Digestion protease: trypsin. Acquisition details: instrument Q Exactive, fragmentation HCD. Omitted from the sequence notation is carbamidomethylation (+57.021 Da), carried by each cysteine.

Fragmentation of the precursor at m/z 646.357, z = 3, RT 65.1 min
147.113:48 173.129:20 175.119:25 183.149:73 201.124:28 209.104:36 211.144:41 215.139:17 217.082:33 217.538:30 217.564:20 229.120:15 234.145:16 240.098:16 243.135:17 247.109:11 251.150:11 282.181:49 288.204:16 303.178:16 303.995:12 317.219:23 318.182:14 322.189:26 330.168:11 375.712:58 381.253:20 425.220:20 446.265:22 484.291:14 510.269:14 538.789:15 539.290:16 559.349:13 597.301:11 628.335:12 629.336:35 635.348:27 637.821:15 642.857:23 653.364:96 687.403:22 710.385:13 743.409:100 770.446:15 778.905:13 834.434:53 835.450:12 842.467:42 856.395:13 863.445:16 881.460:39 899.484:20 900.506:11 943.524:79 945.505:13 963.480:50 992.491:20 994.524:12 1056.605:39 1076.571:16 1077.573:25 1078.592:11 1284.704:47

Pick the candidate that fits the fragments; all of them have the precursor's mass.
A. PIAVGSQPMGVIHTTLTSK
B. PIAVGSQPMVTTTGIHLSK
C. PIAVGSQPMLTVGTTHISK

C
b and y ion matches: 12 for A, 12 for B and 16 for C.

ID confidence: near certain, 99%
Ions assigned: 147.113 = y1 | 173.129 = int(TV-CO) | 183.149 = a2 | 201.124 = int(TV) | 211.144 = b2 | 215.139 = int(LT) | 234.145 = y2 | 251.150 = int(HI) | 282.181 = b3 | 381.253 = b4 | 484.291 = y4 | 635.348 = b7-H2O | 642.857 = y12^2 | 653.364 = b7 | 743.409 = y7 | 778.905 = y15^2 | 842.467 = y8 | 863.445 = b9-H2O | 881.460 = b9 | 943.524 = y9 | 994.524 = b10 | 1056.605 = y10 | 1077.573 = b11-H2O | 1284.704 = y12